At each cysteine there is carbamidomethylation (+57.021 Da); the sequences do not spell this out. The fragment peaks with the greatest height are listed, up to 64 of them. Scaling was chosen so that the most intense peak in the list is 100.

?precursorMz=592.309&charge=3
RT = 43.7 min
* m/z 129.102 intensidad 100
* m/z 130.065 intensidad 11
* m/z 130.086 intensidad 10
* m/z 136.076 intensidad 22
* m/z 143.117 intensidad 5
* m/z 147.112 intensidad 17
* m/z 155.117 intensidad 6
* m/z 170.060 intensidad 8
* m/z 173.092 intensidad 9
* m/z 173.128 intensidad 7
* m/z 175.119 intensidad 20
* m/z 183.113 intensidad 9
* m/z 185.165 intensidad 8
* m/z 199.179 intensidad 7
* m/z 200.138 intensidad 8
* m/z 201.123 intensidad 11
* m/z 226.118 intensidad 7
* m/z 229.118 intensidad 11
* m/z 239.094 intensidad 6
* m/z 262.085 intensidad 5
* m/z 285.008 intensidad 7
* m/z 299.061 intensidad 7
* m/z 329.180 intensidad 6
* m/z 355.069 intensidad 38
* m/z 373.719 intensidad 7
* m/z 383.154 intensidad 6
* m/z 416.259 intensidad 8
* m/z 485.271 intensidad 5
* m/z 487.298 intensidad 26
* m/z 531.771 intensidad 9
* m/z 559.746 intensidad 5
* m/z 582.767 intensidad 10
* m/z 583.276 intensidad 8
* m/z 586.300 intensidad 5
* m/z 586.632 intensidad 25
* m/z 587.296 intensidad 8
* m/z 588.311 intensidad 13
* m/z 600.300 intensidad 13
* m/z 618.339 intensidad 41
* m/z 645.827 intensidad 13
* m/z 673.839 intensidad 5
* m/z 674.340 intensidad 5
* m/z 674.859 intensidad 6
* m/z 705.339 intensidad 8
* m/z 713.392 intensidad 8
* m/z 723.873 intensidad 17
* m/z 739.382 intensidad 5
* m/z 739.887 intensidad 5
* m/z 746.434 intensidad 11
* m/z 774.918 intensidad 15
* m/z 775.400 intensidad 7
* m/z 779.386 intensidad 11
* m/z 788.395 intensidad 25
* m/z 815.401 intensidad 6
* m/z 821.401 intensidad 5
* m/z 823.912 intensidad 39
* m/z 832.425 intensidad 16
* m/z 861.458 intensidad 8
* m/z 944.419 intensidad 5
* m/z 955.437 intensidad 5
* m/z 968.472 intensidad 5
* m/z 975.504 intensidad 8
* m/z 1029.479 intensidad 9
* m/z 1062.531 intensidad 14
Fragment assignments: 175.119 is y1 +R, 416.259 is y3 +LQ, 487.298 is y4 +A, 618.339 is y5 +M, 746.434 is y6 +K, 373.719 is y6^2, 861.458 is y7 +D, 975.504 is y8 +N, 1062.531 is y9 +S, 531.771 is y9^2, 588.311 is y10^2 +L, 645.827 is y11^2 +D, 723.873 is y13^2 +GV, 788.395 is y14^2 +E, 823.912 is y15^2 +A, 200.138 is b2 +KA, 329.180 is b3 +E, 485.271 is b5 +GV, 600.300 is b6 +D, 713.392 is b7 +L, 1029.479 is b10 +SND, 779.386 is y14-H2O^2, 815.401 is y15-NH3^2, 183.113 is b2-NH3, 583.276 is b6-NH3, 586.300 is parent-H2O^3, 586.632 is parent-NH3^3, 173.128 is internal LS-CO, 201.123 is internal LS, 229.118 is internal DL
Sequences that fit:
1) KAEGVDLSNDKMALQR, probability 0.99
PTMs: none; Calculated mass: 1773.9043 Da; Share of listed intensity explained: 50%; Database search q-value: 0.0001; Precursor neutral mass: 1773.905 Da; Residues the ladder does not order: G4-V5, L14-Q15

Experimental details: The protease used was trypsin.